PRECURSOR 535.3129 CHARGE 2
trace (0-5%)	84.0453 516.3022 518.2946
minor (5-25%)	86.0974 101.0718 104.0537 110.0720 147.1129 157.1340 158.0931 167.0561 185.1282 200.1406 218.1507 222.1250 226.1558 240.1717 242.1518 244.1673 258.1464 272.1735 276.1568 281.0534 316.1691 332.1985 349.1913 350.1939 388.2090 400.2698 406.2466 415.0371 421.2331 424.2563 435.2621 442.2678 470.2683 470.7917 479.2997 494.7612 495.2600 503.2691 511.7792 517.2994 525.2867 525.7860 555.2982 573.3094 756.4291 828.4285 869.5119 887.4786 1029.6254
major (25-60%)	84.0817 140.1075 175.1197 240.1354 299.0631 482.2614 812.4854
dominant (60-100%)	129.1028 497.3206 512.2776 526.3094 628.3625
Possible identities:
  EKK[Propionyl]MPKPR - fairly high, 90%
Mods: propionylation on K3 | Molecular formula: C47H84N14O12S | Monoisotopic mass: 1068.6114 Da | Error: -0.1 ppm | Explained intensity: 46% | Backbone bonds with an ion: 7 of 7 | Source protein: Nuclear ubiquitous casein and cyclin-dependent kinase substrate 1 (NUCKS1, Q9H1E3) | Protein positions: 166-173 | Protein's organism: Homo sapiens | Neutral mass: 1068.611 Da | Residues whose order the peaks leave open: none
Peak annotations: 84.0453 immonium E-H2O, 84.0817 immonium K-NH3, 104.0537 immonium M, 158.0931 y1-NH3, 175.1197 y1, 226.1558 PK internal, 240.1354 b2-H2O, 258.1464 b2, 272.1735 y2, 316.1691 K[Propionyl]M internal, 400.2698 y3, 424.2563 b3-H2O, 442.2678 b3, 470.7917 y7²⁺, 497.3206 y4, 526.3094 parent-H2O²⁺, 555.2982 b4-H2O, 573.3094 b4, 628.3625 y5, 812.4854 y6

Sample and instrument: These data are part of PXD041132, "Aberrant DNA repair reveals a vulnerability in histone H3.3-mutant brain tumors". The origin of the sample is Homo sapiens. Recorded for this sample: strain: U2OS; material: cells (histone gel bands from total extract). Cleaved with trypsin. Instrument: Q Exactive HF; fragmentation: HCD.